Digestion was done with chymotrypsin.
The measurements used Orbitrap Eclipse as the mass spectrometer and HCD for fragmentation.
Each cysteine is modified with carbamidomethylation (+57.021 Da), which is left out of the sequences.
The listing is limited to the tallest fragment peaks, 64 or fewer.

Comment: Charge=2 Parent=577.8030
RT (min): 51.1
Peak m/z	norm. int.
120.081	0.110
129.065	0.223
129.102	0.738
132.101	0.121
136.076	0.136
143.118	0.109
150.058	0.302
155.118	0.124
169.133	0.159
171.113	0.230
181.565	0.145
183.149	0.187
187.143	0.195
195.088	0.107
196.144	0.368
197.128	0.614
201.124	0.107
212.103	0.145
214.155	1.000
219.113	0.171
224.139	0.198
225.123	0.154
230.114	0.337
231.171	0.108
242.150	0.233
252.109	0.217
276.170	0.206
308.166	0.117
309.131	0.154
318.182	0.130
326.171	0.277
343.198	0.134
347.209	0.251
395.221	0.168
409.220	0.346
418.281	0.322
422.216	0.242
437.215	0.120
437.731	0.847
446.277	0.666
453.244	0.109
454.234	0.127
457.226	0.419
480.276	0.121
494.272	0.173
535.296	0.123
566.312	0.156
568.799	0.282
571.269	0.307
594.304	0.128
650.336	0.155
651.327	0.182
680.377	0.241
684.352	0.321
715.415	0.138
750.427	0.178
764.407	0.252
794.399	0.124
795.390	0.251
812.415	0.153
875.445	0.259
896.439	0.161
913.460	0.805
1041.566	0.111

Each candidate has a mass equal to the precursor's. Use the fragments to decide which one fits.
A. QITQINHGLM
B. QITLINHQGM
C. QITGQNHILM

The answer is A, QITQINHGLM.

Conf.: 0.99
Annotation: a2 at 214.16, b8-H2O(2+) at 437.73, y8 at 913.46, y4 at 457.23, b7-H2O(2+) at 409.22, internal TQ at 230.11, y6 at 684.35, y5 at 571.27, y1 at 150.06, precursor-H2O(2+) at 568.80, b3-NH3 at 326.17, b8-NH3 at 875.45, y7-NH3 at 795.39, internal INHG at 422.22, b6-H2O at 680.38, b2 at 242.15, internal GL at 171.11, internal NH at 252.11, b2-H2O at 224.14, b9-H2O(2+) at 494.27, y8-NH3 at 896.44, b2-NH3 at 225.12, internal NHG at 309.13, y7 at 812.42, internal TQ-H2O at 212.10, b3 at 343.20, b4-NH3 at 454.23, internal GL-CO at 143.12, b4-H2O at 453.24, internal HG at 195.09